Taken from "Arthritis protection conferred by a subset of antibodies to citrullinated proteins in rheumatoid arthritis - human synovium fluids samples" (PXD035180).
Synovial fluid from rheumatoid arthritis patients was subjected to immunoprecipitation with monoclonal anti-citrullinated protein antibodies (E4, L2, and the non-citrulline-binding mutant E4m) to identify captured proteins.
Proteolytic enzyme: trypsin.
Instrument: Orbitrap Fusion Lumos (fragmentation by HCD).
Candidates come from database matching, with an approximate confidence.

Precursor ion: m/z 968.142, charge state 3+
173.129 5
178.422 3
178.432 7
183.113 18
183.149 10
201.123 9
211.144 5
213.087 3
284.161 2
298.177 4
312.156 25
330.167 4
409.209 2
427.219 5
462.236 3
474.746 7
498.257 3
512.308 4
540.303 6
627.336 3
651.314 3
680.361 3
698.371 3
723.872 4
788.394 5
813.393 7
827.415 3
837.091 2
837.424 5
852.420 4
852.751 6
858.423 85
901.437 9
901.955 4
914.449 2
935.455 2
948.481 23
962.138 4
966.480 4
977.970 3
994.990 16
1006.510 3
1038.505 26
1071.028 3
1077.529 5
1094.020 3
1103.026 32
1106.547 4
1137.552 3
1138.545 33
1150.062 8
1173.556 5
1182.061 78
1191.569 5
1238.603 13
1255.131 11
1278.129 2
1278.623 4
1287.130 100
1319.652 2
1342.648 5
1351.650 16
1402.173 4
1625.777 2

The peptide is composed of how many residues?
The peptide is 26 residues long.

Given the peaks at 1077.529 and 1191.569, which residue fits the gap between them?
gap=114.040; residue=asparagine (N); residue mass=114.043

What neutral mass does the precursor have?
2901.404 Da, i.e. (m/z − 1.00728) × 3.

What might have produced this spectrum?
1. VTEPISAESGEQVERVNEPSILEM[Oxidation]SR [99%]

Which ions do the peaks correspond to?
173.129 → a2
183.113 → b2-H2O
183.149 → internal PI-CO
201.123 → b2
211.144 → internal PI
298.177 → internal PIS
312.156 → b3-H2O
330.167 → b3
409.209 → b4-H2O
427.219 → b4
474.746 → y8^2+
498.257 → internal PISAE
512.308 → a5
540.303 → b5
627.336 → b6
651.314 → y5
680.361 → b7-H2O
698.371 → b7
723.872 → y12^2+
788.394 → y13^2+
827.415 → b8
858.423 → y23^3+
901.437 → y24^3+
901.955 → y15^2+
914.449 → b9
948.481 → y8
962.138 → prec-H2O^3+
966.480 → y16^2+
977.970 → b18^2+
994.990 → y17^2+
1006.510 → y18-CH4SO^2+
1038.505 → y18^2+
1071.028 → y19-CH4SO^2+
1077.529 → y9
1094.020 → y19-H2O^2+
1103.026 → y19^2+
1106.547 → y20-CH4SO^2+
1138.545 → y20^2+
1150.062 → y21-CH4SO^2+
1173.556 → y10-H2O
1182.061 → y21^2+
1191.569 → y10
1238.603 → y22^2+
1255.131 → y23-CH4SO^2+
1278.129 → y23-H2O^2+
1278.623 → y23-NH3^2+
1287.130 → y23^2+
1319.652 → y24-CH4SO^2+
1342.648 → y24-H2O^2+
1351.650 → y24^2+
1402.173 → y25^2+